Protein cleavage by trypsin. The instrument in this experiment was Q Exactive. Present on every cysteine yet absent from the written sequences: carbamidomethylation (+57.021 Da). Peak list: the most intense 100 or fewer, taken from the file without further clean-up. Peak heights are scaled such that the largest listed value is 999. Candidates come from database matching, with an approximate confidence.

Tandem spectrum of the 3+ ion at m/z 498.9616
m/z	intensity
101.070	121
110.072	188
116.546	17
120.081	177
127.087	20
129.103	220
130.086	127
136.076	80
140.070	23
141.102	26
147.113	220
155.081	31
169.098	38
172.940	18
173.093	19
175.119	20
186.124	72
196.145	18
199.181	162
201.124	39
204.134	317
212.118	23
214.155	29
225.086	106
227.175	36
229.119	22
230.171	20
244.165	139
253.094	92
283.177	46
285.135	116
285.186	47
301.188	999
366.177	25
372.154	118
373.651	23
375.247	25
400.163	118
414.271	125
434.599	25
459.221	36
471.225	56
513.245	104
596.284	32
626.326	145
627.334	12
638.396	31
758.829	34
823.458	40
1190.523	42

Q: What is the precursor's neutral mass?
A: Neutral mass: 1493.863 Da; formula: (m/z − 1.00728) × 3.

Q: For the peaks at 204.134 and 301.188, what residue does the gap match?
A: The gap is 97.054, which matches proline (P), residue mass 97.053.

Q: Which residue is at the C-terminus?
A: Lysine (K)

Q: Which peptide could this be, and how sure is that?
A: ILFHDLTQIIPGK
Chance of being right: 0.99
Not ruled out: none in contention

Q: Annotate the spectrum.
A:
101.070,imm. Q
110.072,imm. H
120.081,imm. F
127.087,PG-CO internal
129.103,y_1-H2O
130.086,y_1-NH3
147.113,y_1
155.081,PG internal
186.124,y_2-H2O
199.181,a_2
201.124,DL-CO internal
204.134,y_2
227.175,b_2
229.119,DL internal
253.094,HD internal
283.177,y_3-H2O
285.135,FH internal
301.188,y_3
366.177,HDL internal
400.163,FHD internal
414.271,y_4
513.245,LFHD internal
626.326,b_5
627.334,b_5+i

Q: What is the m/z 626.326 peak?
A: m/z 626.326 = b_5; the first 5 residues (ILFHD), charge 1+.

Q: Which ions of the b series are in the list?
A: b2 and b5.

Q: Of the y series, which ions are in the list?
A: y1, y2, y3 and y4.

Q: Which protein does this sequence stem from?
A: Molybdopterin molybdenumtransferase (FUT82_13420, A0A0B7GRB2, Treponema phagedenis), residues 13 to 25.